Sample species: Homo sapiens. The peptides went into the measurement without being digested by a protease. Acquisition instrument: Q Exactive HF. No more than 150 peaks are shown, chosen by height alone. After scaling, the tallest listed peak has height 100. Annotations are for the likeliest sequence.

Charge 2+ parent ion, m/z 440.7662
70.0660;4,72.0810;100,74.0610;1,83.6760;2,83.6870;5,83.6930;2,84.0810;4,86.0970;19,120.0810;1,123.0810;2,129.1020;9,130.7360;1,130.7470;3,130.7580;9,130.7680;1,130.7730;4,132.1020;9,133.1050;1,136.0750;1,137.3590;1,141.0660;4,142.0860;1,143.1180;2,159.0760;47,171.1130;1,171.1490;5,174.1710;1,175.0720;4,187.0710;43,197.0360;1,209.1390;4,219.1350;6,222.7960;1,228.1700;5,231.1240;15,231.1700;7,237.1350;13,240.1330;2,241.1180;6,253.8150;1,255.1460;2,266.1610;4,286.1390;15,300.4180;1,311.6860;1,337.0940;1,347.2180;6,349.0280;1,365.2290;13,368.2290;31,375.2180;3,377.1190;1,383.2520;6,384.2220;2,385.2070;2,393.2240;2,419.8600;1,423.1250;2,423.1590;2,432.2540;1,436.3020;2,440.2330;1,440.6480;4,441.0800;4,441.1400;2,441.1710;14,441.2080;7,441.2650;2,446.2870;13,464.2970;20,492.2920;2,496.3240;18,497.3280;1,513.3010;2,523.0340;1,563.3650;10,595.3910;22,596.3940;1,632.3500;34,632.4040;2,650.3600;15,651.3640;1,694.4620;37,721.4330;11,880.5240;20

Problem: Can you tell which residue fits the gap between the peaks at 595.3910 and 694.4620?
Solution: The match is valine (V): gap 99.0710, residue mass 99.0684.

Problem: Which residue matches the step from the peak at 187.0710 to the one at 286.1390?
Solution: That is a gap of 99.0680, so it matches valine (V) (residue mass 99.0684).

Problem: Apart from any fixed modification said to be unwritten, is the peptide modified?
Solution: Nope.

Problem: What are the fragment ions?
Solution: y_1 +L 132.1020, y_2 +V 231.1700, y_3 +H 368.2290, y_4 +K 496.3240, y_5 +V 595.3910, y_6 +V 694.4620, y_7^2+ +A 383.2520, b_2 +DA 187.0710, b_3 +V 286.1390, b_4 +V 385.2070, b_5 +K 513.3010, b_6 +H 650.3600, b_7^2+ +V 375.2180, b_6-H2O 632.3500, a_2 159.0760, precursor-NH3^2+ 432.2540, precursor 880.5240, int AV-CO 143.1180, int AV 171.1130, int HV-CO 209.1390, int VK 228.1700, int HV 237.1350, int KH 266.1610, int VKH 365.2290, int VVKH 464.2970, Imm-V 72.0810, Imm-K-NH3 84.0810, Imm-L/I 86.0970, y_1 isotope 133.1050, y_4 isotope 497.3280, y_5 isotope 596.3940, b_6 isotope 651.3640

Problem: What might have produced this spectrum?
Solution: DAVVKHVL
How sure: 0.99